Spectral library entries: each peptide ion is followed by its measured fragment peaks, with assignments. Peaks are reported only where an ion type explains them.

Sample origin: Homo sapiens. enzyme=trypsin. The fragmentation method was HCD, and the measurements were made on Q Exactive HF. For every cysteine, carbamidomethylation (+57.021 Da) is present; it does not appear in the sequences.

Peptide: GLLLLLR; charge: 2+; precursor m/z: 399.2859
1. 86.097,999 "imm(L/I)"
2. 143.118,701 "a2+"
3. 158.093,15 "y1-NH3+"
4. 171.113,260 "b2+"
5. 175.119,160 "y1+"
6. 199.181,179 "internal LL-CO"
7. 227.175,110 "internal LL"
8. 271.177,45 "y2-NH3+"
9. 284.197,148 "b3+"
10. 288.204,96 "y2+"
11. 314.233,16 "y5++"
12. 340.259,23 "internal LLL"
13. 384.261,31 "y3-NH3+"
14. 390.280,31 "prec-H2O++"
15. 397.280,11 "b4+"
16. 401.287,455 "y3+"
17. 497.347,20 "y4-NH3+"
18. 514.372,615 "y4+"
19. 627.455,558 "y5+"
Confidence: 95%

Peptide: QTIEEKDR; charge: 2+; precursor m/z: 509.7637
1. 84.045,232 "imm(E-H2O)"
2. 84.081,559 "imm(K-NH3)"
3. 86.097,671 "imm(L/I)"
4. 101.071,280 "a1+"
5. 102.055,170 "imm(E)"
6. 157.108,194 "y1-H2O+"
7. 175.119,561 "y1+"
8. 212.103,210 "b2-H2O+"
9. 395.209,139 "y6++"
10. 418.242,197 "y3+"
11. 500.759,876 "prec-H2O++"
12. 501.246,999 "prec-NH3++"
13. 547.284,350 "y4+"
14. 676.327,437 "y5+"
15. 789.410,353 "y6+"
Confidence: 99%

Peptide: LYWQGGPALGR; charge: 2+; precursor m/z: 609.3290
1. 86.097,898 "imm(L/I)"
2. 101.071,102 "imm(Q)"
3. 136.076,463 "imm(Y)"
4. 158.093,70 "y1-NH3+"
5. 159.092,741 "imm(W)"
6. 175.119,146 "y1+"
7. 232.140,104 "y2+"
8. 249.160,397 "a2+"
9. 277.155,157 "b2+"
10. 315.145,139 "internal WQ"
11. 350.152,66 "internal YW"
12. 462.740,76 "y9-NH3++"
13. 463.240,76 "b3+"
14. 513.317,107 "y5+"
15. 570.337,153 "y6+"
16. 627.357,999 "y7+"
17. 738.390,225 "y8-NH3+"
18. 755.417,536 "y8+"
19. 941.495,463 "y9+"
Confidence: 99%

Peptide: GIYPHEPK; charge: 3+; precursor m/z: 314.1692
1. 70.066,443 "imm(P)"
2. 74.061,40 "y1++"
3. 84.045,80 "imm(E-H2O)"
4. 84.081,397 "imm(K-NH3)"
5. 86.097,999 "imm(L/I)"
6. 102.055,50 "imm(E)"
7. 110.072,106 "imm(H)"
8. 129.103,344 "y1-H2O+"
9. 130.087,76 "y1-NH3+"
10. 136.076,358 "imm(Y)"
11. 143.118,517 "a2+"
12. 147.113,123 "y1+"
13. 171.113,45 "b2+"
14. 226.155,41 "y2-H2O+"
15. 235.119,103 "internal PH"
16. 244.166,176 "y2+"
17. 255.638,104 "y4++"
18. 267.110,111 "internal HE"
19. 304.164,208 "y5++"
20. 355.198,39 "y3-H2O+"
21. 364.163,65 "internal PHE"
22. 385.696,64 "y6++"
23. 510.271,61 "y4+"
24. 607.322,85 "y5+"
Confidence: 99%